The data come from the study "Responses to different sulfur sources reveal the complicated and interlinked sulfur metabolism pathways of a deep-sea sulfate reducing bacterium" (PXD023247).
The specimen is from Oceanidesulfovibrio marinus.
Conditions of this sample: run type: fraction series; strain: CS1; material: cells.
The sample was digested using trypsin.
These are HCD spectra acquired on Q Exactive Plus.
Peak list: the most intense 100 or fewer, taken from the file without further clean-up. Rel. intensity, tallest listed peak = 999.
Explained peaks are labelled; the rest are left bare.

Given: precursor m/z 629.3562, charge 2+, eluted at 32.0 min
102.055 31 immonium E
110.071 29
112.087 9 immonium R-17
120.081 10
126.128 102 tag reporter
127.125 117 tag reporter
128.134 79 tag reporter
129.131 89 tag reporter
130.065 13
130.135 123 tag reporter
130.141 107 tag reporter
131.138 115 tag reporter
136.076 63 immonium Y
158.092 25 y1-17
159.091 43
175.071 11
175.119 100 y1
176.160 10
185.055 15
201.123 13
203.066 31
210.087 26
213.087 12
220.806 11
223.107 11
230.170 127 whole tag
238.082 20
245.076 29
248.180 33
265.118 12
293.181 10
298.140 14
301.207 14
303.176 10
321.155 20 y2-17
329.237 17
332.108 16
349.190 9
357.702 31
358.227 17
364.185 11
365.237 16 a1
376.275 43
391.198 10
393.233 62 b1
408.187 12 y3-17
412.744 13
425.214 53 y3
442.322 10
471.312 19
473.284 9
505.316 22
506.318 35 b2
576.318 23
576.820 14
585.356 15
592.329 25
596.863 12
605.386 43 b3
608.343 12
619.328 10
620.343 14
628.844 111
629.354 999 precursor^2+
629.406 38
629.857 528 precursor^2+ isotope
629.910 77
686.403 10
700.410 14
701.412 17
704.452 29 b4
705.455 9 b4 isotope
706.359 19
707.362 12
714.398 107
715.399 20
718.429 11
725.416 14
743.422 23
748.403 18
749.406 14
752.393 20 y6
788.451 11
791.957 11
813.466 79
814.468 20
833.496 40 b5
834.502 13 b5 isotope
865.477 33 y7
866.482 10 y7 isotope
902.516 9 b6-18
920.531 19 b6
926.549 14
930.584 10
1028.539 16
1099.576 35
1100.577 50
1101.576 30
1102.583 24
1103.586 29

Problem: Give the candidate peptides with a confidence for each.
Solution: [+229.1629]-YIVVESYR (prob. 99%)

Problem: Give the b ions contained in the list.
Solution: b1, b2, b3, b4, b5 and b6.

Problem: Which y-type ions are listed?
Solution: y1, y3, y6 and y7.

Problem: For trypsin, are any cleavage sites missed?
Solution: None were missed.